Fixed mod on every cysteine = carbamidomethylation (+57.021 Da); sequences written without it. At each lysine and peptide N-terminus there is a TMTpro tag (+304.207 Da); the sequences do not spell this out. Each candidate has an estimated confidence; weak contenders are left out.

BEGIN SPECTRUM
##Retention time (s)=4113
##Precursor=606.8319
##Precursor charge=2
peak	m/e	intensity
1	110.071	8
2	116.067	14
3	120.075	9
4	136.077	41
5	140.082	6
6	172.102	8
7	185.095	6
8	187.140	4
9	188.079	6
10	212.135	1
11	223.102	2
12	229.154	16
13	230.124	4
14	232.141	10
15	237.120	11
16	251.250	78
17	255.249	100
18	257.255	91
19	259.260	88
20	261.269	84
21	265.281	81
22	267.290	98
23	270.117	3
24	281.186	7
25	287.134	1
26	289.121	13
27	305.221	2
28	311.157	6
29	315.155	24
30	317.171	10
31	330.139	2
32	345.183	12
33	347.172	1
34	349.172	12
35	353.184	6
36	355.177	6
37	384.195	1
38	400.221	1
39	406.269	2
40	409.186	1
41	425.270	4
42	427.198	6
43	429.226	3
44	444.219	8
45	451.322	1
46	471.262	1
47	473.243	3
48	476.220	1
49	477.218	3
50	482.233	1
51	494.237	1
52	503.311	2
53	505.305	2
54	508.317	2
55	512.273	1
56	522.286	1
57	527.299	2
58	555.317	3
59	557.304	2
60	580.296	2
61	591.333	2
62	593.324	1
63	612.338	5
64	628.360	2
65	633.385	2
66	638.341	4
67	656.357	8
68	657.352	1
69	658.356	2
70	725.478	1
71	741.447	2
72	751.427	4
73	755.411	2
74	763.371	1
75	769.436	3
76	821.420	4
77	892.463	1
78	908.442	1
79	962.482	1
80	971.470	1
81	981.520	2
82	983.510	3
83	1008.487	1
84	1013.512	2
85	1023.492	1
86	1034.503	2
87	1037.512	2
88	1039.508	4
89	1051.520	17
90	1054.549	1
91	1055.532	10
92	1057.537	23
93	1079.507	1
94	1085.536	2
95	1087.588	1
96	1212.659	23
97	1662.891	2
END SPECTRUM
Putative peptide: SYTLPDGR
Conf.: fairly high, 85%
PTMs: only the fixed ones; Calculated monoisotopic mass: 1211.6471 Da; Precursor mass error: +1.8 ppm; Matched intensity: 12%; Bond coverage: 6 of 7; Cleavage: one end was not made by the enzyme
Identified fragments: immonium Y (136.077) | y2 (232.141) | y3-NH3 (330.139) | y3 (347.172) | y4-NH3 (427.198) | y4 (444.219) | b2 (555.317) | y5 (557.304) | a3 (628.360) | b3-H2O (638.341) | b3 (656.357) | y6 (658.356) | a4 (741.447) | b4-H2O (751.427) | b4 (769.436) | y7 (821.420) | b6 (981.520) | precursor (1212.659)

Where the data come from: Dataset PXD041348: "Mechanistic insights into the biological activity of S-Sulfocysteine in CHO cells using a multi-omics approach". Taxonomy: Cricetulus griseus. The sample: run type: fraction series; strain: CHO-K1 GS; material: cells; extract: tryptic peptides, high pH reversed-phase fraction; fraction: fraction 2. Cleavage enzyme: trypsin. Acquired on timsTOF Pro.